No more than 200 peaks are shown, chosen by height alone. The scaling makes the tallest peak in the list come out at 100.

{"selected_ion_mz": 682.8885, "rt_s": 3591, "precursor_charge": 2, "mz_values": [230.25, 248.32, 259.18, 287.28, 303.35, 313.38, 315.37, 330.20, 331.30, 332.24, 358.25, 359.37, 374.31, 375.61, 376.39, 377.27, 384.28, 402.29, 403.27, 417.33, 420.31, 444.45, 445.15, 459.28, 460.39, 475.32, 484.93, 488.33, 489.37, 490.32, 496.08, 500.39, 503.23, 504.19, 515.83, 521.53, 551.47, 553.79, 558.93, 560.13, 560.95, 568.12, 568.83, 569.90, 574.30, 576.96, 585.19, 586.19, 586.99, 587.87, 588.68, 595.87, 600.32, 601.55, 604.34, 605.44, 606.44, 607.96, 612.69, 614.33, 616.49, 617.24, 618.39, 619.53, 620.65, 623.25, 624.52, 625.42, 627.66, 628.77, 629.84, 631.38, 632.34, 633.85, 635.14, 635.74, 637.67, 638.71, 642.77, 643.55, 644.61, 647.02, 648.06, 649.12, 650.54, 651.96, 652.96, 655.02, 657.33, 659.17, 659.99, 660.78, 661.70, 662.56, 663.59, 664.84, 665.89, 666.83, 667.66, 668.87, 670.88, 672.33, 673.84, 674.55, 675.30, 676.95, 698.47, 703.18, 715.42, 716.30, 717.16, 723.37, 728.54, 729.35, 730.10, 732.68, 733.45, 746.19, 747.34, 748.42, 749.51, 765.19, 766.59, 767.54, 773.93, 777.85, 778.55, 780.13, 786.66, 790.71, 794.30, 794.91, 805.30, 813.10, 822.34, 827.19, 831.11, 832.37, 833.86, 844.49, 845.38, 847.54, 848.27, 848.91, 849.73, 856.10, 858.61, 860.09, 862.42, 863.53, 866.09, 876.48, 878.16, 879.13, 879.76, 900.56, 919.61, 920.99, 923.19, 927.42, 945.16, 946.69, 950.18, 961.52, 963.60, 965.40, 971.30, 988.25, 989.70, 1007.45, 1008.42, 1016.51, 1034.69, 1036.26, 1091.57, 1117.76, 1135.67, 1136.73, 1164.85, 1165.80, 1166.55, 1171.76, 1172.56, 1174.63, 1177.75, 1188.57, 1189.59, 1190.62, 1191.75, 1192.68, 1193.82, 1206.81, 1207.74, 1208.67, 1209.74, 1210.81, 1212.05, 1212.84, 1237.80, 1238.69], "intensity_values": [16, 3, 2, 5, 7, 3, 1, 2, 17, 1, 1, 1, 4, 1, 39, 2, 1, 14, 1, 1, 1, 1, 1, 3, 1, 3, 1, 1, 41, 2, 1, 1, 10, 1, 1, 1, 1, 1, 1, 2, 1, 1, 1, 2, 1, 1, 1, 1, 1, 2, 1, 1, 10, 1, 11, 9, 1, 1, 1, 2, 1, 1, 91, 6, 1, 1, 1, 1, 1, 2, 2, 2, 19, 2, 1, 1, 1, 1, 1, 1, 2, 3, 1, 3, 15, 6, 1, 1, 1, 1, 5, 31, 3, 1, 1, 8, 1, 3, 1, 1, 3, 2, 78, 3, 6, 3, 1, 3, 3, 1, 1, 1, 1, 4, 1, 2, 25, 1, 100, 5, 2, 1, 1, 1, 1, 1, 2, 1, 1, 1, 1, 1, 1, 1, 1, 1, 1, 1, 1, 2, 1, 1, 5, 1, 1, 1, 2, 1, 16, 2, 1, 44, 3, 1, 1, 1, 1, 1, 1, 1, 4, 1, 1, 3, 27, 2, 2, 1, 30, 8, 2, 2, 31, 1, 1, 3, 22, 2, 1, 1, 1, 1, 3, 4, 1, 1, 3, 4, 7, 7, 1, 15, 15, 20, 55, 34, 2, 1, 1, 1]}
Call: [+229.1629]-TATEDEIK[+229.1629]
Conf.: 99%
PTMs: a TMT 6/10/11-plex tag on the N-terminus and a TMT 6/10/11-plex tag on K8 | Molecular formula: C53[13C]8H103N11[15N]2O21 | Theoretical neutral mass: 1363.7601 Da | Mass error: +1.8 ppm | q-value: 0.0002 | Species: Paratrimastix pyriformis | Observed mass: 1363.762 Da | Stretches of unproven order: none
Matched peaks:
303.35: a1
331.30: b1
374.31: a2
376.39: y1
377.27: y1 M+1
402.29: b2
403.27: b2 M+1
475.32: a3
489.37: y2
490.32: y2 M+1
503.23: b3
504.19: b3 M+1
600.32: y3-H2O
604.34: a4
614.33: b4-H2O
618.39: y3
619.53: y3 M+1
632.34: b4
673.84: precursor-H2O++
715.42: y4-H2O
716.30: y4-H2O M+1
729.35: b5-H2O
733.45: y4
747.34: b5
748.42: b5 M+1
844.49: y5-H2O
845.38: y5-H2O M+1
862.42: y5
863.53: y5 M+1
876.48: b6
961.52: a7
963.60: y6
989.70: b7
1016.51: y7-H2O
1034.69: y7

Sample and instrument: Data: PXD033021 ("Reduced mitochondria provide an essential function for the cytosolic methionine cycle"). Material from Paratrimastix pyriformis was analysed. Sample details: material: cells; tmt channels: differential centrifugation subcellular fractions (LOPIT). The digest was prepared with trypsin. Tandem mass spectra were obtained on Orbitrap Fusion by means of CID fragmentation. Fragment masses are of low resolution, good to about 0.5 m/z.